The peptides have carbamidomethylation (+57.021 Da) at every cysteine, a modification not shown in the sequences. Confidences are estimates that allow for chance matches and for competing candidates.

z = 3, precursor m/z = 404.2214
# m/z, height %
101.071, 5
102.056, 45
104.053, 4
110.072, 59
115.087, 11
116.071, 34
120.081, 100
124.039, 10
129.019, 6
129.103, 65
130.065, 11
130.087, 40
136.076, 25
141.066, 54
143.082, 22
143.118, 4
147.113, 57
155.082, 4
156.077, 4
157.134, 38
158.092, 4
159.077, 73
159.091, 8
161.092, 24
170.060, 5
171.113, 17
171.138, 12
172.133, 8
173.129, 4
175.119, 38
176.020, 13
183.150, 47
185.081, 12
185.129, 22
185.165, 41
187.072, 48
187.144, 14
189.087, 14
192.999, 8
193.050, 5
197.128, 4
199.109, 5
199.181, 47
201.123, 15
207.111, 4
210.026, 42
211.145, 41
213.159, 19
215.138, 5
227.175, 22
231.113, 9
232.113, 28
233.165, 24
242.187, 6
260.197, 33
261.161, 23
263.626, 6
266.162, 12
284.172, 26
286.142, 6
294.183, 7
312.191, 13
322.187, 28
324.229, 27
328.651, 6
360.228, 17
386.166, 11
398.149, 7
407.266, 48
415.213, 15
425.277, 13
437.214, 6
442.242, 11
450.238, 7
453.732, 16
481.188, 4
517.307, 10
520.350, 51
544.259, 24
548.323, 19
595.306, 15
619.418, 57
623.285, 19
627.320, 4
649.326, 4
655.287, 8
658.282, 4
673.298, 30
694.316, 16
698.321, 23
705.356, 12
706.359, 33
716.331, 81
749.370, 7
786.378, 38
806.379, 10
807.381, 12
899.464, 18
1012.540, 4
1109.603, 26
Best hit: TPLLLEEMHK
P(correct): 99%
Elemental formula: C54H91N13O16S
Theoretical neutral mass: 1209.6427 Da
Precursor error: -0.3 ppm
Bond coverage: 9 of 9
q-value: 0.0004
Protein: Uncharacterized protein (Tb03.28C22.60, Q57WE0)
Precursor neutral mass: 1209.642 Da
Residues the ladder does not order: none
Assignments:
147.113	y1
284.172	y2
415.213	y3
544.259	y4
673.298	y5
786.378	y6
899.464	y7
450.238	y7^2
1012.540	y8
1109.603	y9
199.109	b2
312.191	b3
425.277	b4
129.103	y1-18
130.087	y1-17
266.162	y2-18
263.626	y4-18^2
655.287	y5-18
294.183	b3-18
407.266	b4-18
520.350	b5-18
171.113	a2
324.229	internal PLL
398.149	internal EMH
102.056	imm(E)
104.053	imm(M)
110.072	imm(H)

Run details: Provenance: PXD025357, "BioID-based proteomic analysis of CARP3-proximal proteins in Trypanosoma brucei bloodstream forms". The sample was prepared from Trypanosoma brucei. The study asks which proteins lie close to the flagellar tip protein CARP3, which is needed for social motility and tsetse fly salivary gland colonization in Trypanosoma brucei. The peptides come from proteins digested with trypsin. The mass spectrometer used for acquisition was Q Exactive. Fragment peaks have been charge-reduced to 1+ wherever their charge could be determined.